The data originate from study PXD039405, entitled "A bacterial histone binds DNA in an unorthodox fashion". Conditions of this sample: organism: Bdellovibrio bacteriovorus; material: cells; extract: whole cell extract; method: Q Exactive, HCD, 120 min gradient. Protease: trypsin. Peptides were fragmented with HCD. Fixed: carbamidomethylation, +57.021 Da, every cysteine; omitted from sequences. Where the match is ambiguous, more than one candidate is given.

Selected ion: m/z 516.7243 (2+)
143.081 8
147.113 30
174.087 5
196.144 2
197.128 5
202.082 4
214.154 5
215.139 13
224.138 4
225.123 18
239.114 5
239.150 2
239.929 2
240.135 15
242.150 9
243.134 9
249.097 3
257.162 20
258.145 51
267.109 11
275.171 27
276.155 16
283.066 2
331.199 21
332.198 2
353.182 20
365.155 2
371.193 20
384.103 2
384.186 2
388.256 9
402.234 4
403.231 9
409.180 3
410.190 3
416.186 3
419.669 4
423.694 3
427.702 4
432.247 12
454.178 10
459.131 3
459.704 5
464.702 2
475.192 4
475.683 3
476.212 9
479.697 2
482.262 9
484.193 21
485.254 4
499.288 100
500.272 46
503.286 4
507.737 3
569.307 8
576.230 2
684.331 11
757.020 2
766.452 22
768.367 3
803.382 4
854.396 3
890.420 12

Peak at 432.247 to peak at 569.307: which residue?
Measured gap 137.060 versus residue mass 137.059: a match to histidine (H).

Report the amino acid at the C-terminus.
Lysine (K)

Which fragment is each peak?
  147.113 y1
  276.155 y2
  432.247 y4
  569.307 y5
  684.331 y6
  416.186 y7^2
  459.704 y8^2
  202.082 b2
  258.145 y2-H2O
  384.186 y7-CH4SO^2
  854.396 y8-CH4SO
  427.702 y8-CH4SO^2
  174.087 a2
  409.180 int. DHGV

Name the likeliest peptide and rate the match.
NSM[Oxidation]DHGVEK
Certainty: confident, 99%

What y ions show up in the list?
y1, y2, y4, y5, y6, y7 and y8.

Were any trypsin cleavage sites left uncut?
The peptide contains none.

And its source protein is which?
histidine kinase (B9G79_02145, A0A1Z3N4Q8, Bdellovibrio bacteriovorus), residues 390 to 398 (not unique: other genes encoding it, 3).